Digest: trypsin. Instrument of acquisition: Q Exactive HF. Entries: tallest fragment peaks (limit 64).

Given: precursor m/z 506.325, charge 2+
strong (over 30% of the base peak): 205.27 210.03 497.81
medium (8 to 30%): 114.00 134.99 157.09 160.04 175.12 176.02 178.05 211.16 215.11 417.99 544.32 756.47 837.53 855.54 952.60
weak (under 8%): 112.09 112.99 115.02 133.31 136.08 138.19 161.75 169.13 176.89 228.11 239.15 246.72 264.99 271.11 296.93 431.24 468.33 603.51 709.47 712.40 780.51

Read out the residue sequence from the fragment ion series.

The uncharged mass of the precursor at m/z 506.325 (2+) is 1010.635 Da.

y ions in order from the C-terminus, measured from water plus a proton (19.018):
y1 175.12: +156.10 = R
y 431.24: +256.12 = perhaps Q + Q
y 544.32: +113.08 = L/I
y 756.47: +212.15 = a gap consistent with L/I + V
y 855.54: +99.07 = V
Interval from the last y ion to the full peptide (MH+): 156.10 = R

b ladder from the N-terminus, baseline proton = 1.007:
b 468.33: +467.32 = an unresolved gap
b 709.47: +241.14 = a gap consistent with L/I + Q
b 780.51: +71.04 = A
b 837.53: +57.02 = G
MH+ less water exceeds the last b ion by 156.10, corresponding to R

Joining the ladders at b 709.47 and y 431.24: 128.06 = a gap consistent with Q, or A + G

Combined: RV(212.15 Da)L(128.06 Da)AGR. These steps give only the mass of each gap. Leu and Ile weigh the same, so both are written L.

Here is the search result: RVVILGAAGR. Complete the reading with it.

212.15: VI, 212.152 by calculation
128.06: GA, 128.059 by calculation
Calculated mass 1010.635 Da; observed 1010.635 Da.

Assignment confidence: 99%
Fragment ions: 497.81 precursor-NH3^2+ | 175.12 y1 | 855.54 y9 | 756.47 y8 | 215.11 y2-NH3 | 837.53 b9 | 544.32 y6 | 112.09 imm. R-NH3 | 780.51 b8 | 431.24 y5 | 709.47 b7 | 239.15 b2-NH3 | 468.33 b4